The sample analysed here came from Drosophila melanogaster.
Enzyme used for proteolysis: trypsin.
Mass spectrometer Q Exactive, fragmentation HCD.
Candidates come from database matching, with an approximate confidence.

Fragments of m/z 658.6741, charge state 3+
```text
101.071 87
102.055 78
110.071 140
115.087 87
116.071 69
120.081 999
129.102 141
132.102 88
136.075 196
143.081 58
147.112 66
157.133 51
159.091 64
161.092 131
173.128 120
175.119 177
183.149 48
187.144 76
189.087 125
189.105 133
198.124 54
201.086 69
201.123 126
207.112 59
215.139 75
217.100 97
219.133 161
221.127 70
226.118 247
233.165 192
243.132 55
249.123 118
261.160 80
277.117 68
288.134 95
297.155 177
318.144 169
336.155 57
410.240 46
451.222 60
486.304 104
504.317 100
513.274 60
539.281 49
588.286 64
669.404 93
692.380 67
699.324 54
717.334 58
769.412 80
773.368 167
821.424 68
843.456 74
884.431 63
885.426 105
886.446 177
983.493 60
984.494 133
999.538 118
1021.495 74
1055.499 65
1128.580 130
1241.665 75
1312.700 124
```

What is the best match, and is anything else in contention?
TSFTPQALELLNAHFER, 99%

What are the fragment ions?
{"Imm-Q": 101.071, "Imm-E": 102.055, "Imm-H": 110.071, "Imm-F": 120.081, "a2+": 161.092, "y1+": 175.119, "b2+": 189.087, "internal LE-CO": 215.139, "internal FT-CO": 221.127, "y3++": 226.118, "internal LE": 243.132, "internal FT": 249.123, "internal FE": 277.117, "internal PQA": 297.155, "b3-H2O+": 318.144, "b3+": 336.155, "internal PQAL": 410.240, "internal PQALE": 539.281, "y4+": 588.286, "y13++": 769.412, "y6+": 773.368, "y7+": 886.446, "y8+": 999.538, "y9+": 1128.580, "y10+": 1241.665, "y11+": 1312.700}